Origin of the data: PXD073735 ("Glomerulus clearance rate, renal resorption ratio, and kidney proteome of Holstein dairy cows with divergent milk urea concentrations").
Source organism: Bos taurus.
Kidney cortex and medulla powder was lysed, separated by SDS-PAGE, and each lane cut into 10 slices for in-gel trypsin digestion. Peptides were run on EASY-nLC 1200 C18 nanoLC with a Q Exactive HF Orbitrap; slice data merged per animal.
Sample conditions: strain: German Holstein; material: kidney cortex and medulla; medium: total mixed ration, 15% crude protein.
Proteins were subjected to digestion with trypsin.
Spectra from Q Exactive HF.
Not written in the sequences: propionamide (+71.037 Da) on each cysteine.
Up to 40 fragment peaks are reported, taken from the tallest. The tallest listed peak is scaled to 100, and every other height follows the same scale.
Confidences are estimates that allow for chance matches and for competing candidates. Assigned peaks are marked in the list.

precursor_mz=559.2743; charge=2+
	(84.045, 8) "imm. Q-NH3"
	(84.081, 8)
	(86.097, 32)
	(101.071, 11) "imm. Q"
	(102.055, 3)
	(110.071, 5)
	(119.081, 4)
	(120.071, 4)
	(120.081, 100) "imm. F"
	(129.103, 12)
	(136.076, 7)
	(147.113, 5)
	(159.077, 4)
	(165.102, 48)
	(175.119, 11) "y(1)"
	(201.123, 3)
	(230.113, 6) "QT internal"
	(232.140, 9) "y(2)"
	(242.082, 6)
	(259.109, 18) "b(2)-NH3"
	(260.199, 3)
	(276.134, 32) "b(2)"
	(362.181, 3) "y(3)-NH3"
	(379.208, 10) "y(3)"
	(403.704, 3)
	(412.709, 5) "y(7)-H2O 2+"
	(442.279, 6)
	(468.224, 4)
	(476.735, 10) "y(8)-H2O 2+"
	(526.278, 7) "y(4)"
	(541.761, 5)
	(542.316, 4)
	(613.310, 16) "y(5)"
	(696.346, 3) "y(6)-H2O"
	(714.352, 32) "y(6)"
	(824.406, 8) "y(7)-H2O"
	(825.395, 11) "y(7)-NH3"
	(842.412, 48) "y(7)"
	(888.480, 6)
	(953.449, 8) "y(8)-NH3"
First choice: FQQTSFFGR (confident)
Modifications: none | Chemical formula: C52H72N14O14 | Calculated monoisotopic mass: 1116.5352 Da | Precursor error: -1.1 ppm | Share of listed intensity explained: 67% | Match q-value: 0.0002 | Protein: Sidoreflexin (SFXN5, A0A3Q1MSZ0) | Organism: Bos taurus | Measured neutral mass: 1116.534 Da